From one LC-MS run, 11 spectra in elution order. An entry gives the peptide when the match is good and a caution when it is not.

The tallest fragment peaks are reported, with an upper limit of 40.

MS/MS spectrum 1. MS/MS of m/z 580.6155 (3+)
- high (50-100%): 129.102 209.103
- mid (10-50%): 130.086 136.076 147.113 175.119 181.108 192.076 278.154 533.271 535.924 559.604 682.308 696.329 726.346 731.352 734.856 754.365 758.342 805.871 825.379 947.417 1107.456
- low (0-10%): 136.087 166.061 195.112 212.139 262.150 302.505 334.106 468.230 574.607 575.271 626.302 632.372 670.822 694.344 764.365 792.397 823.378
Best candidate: KGLAYVC[Carbamidomethyl]HQTSSEMK as its M+1 isotope [probable]
Peak annotations: 129.10 y1-H2O, 130.09 y1-NH3, 136.08 imm. Y, 147.11 y1, 278.15 y2, 574.61 p-NH3^3+, 632.37 b6, 682.31 y6, 731.35 b13^2+, 792.40 b7, 805.87 y14^2+, 947.42 y8, 1107.46 y9

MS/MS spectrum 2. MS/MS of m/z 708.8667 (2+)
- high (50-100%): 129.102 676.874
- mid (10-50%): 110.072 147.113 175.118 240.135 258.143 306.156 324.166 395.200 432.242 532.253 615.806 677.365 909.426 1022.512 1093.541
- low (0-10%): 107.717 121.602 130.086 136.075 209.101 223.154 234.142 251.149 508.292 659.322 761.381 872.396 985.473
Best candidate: VSHALYEANPTSK [probable]
Peak annotations: 110.07 imm. H, 129.10 y1-H2O, 130.09 y1-NH3, 136.08 imm. Y, 147.11 y1, 209.10 internal HA, 234.14 y2, 306.16 b3-H2O, 324.17 b3, 395.20 b4, 432.24 y4, 508.29 b5, 615.81 y11^2+, 659.32 y12^2+, 909.43 y8, 985.47 b9, 1022.51 y9, 1093.54 y10

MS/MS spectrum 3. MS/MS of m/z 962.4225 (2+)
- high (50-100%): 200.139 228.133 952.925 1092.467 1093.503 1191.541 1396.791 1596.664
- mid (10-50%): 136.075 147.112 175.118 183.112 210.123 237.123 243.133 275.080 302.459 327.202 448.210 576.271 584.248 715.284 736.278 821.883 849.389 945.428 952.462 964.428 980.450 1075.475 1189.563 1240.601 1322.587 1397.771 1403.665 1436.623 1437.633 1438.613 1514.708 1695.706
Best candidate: QVVC[Carbamidomethyl]NMVENLC[Carbamidomethyl]QGTDR as its M+1 isotope [probable]
Peak annotations: 175.12 y1, 200.14 a2, 210.12 b2-H2O, 228.13 b2, 275.08 internal C[Carbamidomethyl]N, 327.20 b3, 448.21 y4, 576.27 y5, 584.25 b5-NH3, 715.28 b6-NH3, 849.39 y7, 945.43 y8-H2O, 952.93 p-H2O^2+, 1092.47 y9, 1191.54 y10, 1322.59 y11, 1436.62 y12, 1437.63 y12 13C, 1596.66 y13, 1695.71 y14

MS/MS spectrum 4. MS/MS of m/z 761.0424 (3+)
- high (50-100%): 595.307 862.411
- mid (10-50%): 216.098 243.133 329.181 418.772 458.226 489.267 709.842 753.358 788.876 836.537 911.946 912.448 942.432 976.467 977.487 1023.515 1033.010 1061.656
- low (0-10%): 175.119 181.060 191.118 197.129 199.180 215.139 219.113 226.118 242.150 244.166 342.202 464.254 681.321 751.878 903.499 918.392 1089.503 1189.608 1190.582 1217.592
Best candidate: SQLEVFASGGDPDSVAGQFGRR as its M+1 isotope [confident]
Peak annotations: 175.12 y1, 191.12 internal FA-CO, 215.14 internal LE-CO, 216.10 b2, 219.11 internal FA, 242.15 internal QL, 243.13 internal LE, 329.18 b3, 342.20 internal LEV, 458.23 b4, 489.27 y9^2+, 595.31 y11^2+, 709.84 y14^2+, 753.36 y15^2+, 788.88 y16^2+, 862.41 y17^2+, 911.95 y18^2+, 912.45 y18^2+ 13C, 976.47 b10, 1033.01 y20^2+, 1189.61 y11

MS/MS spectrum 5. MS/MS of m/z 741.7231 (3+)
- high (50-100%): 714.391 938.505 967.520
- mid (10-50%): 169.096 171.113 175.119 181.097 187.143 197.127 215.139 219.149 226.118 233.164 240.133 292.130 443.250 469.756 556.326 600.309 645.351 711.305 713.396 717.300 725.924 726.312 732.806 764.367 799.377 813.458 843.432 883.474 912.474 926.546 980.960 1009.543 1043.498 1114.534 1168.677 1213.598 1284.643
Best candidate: AEGIYHQLMAVAPQLPDNVR as its M+1 isotope [probable]
Peak annotations: 175.12 y1, 469.76 y8^2+, 600.31 y5, 713.40 y6, 799.38 b7, 938.51 y8, 1009.54 y9, 1043.50 b9, 1114.53 b10, 1213.60 b11, 1284.64 b12

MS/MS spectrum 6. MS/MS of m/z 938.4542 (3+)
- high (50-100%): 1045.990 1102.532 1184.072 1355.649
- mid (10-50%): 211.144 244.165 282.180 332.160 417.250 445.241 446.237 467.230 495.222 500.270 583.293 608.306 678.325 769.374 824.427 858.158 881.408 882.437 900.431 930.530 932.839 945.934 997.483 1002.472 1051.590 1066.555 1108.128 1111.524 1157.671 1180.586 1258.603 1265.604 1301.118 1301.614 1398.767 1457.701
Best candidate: TSIHGTQVLENYNPFNDLWHAAER as its M+1 isotope [probable]
Peak annotations: 446.24 y4, 583.29 y5, 678.33 y11^2+, 769.37 y6, 824.43 b8, 997.48 y8, 1066.56 b10, 1111.52 y9, 1180.59 b11, 1184.07 b20^2+, 1258.60 y10, 1355.65 y11, 1457.70 b13

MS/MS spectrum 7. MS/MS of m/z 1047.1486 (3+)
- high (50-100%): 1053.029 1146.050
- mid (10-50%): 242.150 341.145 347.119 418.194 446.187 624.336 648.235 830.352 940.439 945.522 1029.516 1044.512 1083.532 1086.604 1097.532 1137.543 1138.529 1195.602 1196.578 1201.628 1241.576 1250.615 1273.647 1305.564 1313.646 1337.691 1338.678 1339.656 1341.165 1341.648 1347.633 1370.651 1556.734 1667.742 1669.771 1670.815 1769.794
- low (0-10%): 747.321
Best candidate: SSGDVSDVTPPNTLTPEAHYENMMTLFGK as its M+1 isotope [probable]
Peak annotations: 347.12 b4, 418.19 a5, 446.19 b5, 624.34 internal PPNTLT, 648.24 b7, 747.32 b8, 830.35 b9-H2O, 1097.53 y19^2+, 1137.54 y20-NH3^2+, 1146.05 y20^2+, 1196.58 y21^2+, 1370.65 b14, 1667.74 y14

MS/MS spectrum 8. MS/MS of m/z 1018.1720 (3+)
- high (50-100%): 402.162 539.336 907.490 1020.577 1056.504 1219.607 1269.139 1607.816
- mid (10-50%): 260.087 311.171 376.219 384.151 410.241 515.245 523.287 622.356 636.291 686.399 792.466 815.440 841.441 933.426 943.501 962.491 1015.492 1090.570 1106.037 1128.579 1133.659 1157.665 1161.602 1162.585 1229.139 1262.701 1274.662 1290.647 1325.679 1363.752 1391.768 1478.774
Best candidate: MSSC[Carbamidomethyl]LTTM[Oxidation]DTFLQQPHPVLASMVLAEK as its M+1 isotope [unlikely]; or M[Oxidation]SSC[Carbamidomethyl]LTTMDTFLQQPHPVLASMVLAEK as its M+1 isotope [unlikely]
The site of the modification is ambiguous.
Peak annotations, taking the likeliest candidate: 815.44 y15-H2O^2+, 1157.67 y11, 1391.77 y13

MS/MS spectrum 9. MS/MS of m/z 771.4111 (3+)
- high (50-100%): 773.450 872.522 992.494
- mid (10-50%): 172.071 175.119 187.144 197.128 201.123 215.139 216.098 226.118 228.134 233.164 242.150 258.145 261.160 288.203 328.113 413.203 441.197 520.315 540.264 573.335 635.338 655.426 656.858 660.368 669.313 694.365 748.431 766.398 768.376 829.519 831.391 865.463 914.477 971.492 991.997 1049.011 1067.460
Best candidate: QLQN[Deamidated]GEEIEKYIVDYLVEK as its M+1 isotope [possible]; or QLQNGEEIEKYIVDYLVEK as its M+2 isotope [unlikely]; or WSDVRQLVPQRDGTLAAELR as its M+2 isotope [unlikely]
Peak annotations, taking the likeliest candidate: 242.15 b2, 258.15 y2-H2O, 766.40 y6, 865.46 y7, 971.49 y16^2+

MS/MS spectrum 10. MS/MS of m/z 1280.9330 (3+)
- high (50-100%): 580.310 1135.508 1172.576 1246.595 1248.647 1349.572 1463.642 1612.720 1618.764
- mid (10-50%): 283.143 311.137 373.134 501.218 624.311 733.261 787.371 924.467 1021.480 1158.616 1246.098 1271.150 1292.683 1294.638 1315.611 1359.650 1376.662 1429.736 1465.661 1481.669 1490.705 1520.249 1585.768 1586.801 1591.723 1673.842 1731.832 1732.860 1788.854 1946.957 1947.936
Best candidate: YFEC[Carbamidomethyl]PDKYGGFVKPASIVLGDFPEEDFDLNEEL as its M+1 isotope [possible]
Peak annotations: 283.14 a2, 311.14 b2, 373.13 internal NEE, 787.37 b13-H2O^2+, 1021.48 b18-NH3^2+, 1172.58 b21^2+, 1246.10 b22^2+, 1246.60 b22^2+ 13C, 1294.64 b23^2+, 1349.57 y11, 1463.64 b12, 1591.72 b13

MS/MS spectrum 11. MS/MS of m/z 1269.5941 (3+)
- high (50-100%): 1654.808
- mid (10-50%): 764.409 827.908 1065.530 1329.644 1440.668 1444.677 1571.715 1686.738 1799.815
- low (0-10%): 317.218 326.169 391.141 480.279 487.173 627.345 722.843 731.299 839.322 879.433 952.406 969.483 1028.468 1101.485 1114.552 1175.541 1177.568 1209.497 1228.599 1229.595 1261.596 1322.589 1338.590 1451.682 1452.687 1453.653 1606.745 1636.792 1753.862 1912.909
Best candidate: FTC[Carbamidomethyl]SVDEIQELMN[Deamidated]QEDLVPIDTYSVDHFYLGK [possible]; or FTC[Carbamidomethyl]SVDEIQELMNQEDLVPIDTYSVDHFYLGK as its M+1 isotope [unlikely]; or FTC[Carbamidomethyl]SVDEIQELMNQ[Deamidated]EDLVPIDTYSVDHFYLGK [unlikely]
Peak annotations, taking the likeliest candidate: 317.22 y3, 326.17 internal PID, 391.14 b3-H2O, 480.28 y4, 627.35 y5, 722.84 y12^2+, 764.41 y6, 827.91 y14^2+, 839.32 b7, 879.43 y7, 952.41 b8, 1065.53 y9, 1177.57 y20^2+, 1209.50 b10, 1228.60 y10, 1229.60 y10 13C, 1322.59 b11, 1329.64 y11, 1444.68 y12, 1453.65 b12, 1606.75 y27^2+, 1636.79 y14-H2O, 1654.81 y14, 1753.86 y15

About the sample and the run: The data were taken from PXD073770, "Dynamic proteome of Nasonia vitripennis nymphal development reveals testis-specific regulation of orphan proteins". Sample source (organism): Nasonia vitripennis. Protease: trypsin. Spectra from Q Exactive HF.